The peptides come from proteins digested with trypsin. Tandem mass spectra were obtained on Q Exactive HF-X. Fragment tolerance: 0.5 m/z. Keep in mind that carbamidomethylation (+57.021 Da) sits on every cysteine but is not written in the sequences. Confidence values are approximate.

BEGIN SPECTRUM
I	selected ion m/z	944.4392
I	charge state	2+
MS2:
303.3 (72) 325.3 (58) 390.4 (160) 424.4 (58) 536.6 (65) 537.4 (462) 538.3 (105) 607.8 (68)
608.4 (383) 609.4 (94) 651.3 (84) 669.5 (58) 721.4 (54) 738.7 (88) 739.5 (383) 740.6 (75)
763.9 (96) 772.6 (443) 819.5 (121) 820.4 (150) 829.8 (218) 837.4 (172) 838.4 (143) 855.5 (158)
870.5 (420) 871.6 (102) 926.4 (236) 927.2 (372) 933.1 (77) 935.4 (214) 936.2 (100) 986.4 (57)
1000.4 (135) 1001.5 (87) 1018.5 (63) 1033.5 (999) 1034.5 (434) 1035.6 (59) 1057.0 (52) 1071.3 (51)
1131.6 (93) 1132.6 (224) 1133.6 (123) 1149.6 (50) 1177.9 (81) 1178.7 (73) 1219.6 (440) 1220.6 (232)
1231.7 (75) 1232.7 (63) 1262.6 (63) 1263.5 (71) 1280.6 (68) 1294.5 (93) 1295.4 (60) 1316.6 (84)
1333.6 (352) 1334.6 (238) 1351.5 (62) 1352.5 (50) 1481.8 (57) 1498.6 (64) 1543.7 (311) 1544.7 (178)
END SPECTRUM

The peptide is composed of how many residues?
17 amino acid residues.

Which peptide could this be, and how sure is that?
ETNPLNSVYMMAFSGAR
Chance of being right: 0.99

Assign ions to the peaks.
303.3: y3
390.4: y4
424.4: b4-H2O
537.4: y5
608.4: y6
609.4: y6 isotope
651.3: b6-H2O
669.5: b6
721.4: y7-H2O
739.5: y7
740.6: y7 isotope
772.6: y14++
829.8: y15++
837.4: b8-H2O
855.5: b8
870.5: y8
871.6: y8 isotope
935.4: parent-H2O++
1018.5: b9
1033.5: y9
1034.5: y9 isotope
1131.6: b10-H2O
1132.6: y10
1133.6: y10 isotope
1149.6: b10
1219.6: y11
1220.6: y11 isotope
1262.6: b11-H2O
1263.5: b11-NH3
1280.6: b11
1316.6: y12-NH3
1333.6: y12
1481.8: b13-NH3
1498.6: b13
1543.7: y14
1544.7: y14 isotope

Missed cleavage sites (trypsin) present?
No.

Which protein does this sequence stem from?
DNA-directed RNA polymerase subunit beta' (rpoC2, B1XHW1, Picosynechococcus sp.), residues 121 to 137.

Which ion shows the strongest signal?
m/z 1033.5 is identified as y9, representing the last 9 residues (YMMAFSGAR), charge 1+.

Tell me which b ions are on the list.
b6, b8, b9, b10, b11 and b13.